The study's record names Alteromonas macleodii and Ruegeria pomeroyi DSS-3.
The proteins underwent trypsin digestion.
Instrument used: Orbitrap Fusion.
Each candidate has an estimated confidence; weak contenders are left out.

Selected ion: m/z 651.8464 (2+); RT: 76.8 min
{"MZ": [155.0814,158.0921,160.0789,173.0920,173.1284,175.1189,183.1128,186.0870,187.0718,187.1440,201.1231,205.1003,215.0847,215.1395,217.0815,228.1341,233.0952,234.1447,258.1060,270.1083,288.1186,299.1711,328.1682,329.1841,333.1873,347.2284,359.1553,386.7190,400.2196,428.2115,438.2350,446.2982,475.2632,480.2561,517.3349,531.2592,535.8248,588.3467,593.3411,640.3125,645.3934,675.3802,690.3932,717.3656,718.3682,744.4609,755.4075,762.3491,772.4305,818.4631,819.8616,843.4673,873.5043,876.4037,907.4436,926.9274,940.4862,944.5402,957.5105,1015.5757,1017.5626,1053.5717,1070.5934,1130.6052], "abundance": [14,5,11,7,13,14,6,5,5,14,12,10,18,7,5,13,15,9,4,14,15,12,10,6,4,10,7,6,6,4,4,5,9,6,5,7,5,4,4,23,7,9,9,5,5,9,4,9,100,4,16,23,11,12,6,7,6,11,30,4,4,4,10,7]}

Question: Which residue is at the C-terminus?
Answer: Arginine (R).

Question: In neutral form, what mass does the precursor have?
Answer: Neutral mass: 1301.678 Da; formula: (m/z − 1.00728) × 2.

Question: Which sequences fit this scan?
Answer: MTLNAPSLSAAAR
Estimated probability: 99%

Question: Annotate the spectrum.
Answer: 158.0921 [y1-NH3], 173.1284 [int(SL-CO)], 175.1189 [y1], 183.1128 [int(SL-H2O)], 186.0870 [int(NA)], 187.1440 [int(TL-CO)], 201.1231 [int(SL)], 205.1003 [a2], 215.0847 [b2-H2O], 215.1395 [int(TL)], 228.1341 [int(LN)], 233.0952 [b2], 299.1711 [int(LNA)], 328.1682 [b3-H2O], 329.1841 [y7-H2O 2+], 386.7190 [y8 2+], 400.2196 [int(TLNA)], 475.2632 [y5], 531.2592 [b5], 588.3467 [y6], 675.3802 [y7], 755.4075 [y8-NH3], 772.4305 [y8], 843.4673 [y9], 940.4862 [y10-NH3], 957.5105 [y10], 1053.5717 [y11-NH3], 1070.5934 [y11]
Another precursor seems to contribute: ATDAAEVQAVLSK (2+, m/z 651.85): 173.0920 [b2], 234.1447 [y2], 288.1186 [b3], 347.2284 [y3], 359.1553 [b4], 446.2982 [y4], 517.3349 [y5], 645.3934 [y6], 744.4609 [y7], 873.5043 [y8], 944.5402 [y9], 1015.5757 [y10], 1130.6052 [y11]